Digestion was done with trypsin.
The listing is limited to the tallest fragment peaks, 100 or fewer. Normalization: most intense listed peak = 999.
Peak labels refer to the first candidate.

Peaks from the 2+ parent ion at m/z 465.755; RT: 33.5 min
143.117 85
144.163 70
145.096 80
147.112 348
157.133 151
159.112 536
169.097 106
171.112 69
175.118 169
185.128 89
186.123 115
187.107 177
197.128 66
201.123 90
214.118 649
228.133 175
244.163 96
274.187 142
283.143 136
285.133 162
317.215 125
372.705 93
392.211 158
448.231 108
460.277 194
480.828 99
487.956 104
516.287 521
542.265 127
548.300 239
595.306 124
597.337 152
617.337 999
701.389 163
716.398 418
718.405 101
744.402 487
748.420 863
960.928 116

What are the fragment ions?
ion	m/z
y1+ +K	147.112
y4+ +AIE	460.277
y5+ +H	597.337
y6+ +F	744.402
y6++	372.705
b2+ +SV	187.107
b5+ +FHA	542.265
b2-H2O+	169.097
a2+	159.112

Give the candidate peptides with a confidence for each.
SVFHAIEK
Posterior probability: 0.95

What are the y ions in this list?
y1, y4, y5 and y6.

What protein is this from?
Midasin (MDN1, A0A1P8AUY4), residues 3144 to 3151; it is shared, with other genes numbering 4.

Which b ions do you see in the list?
b2 and b5.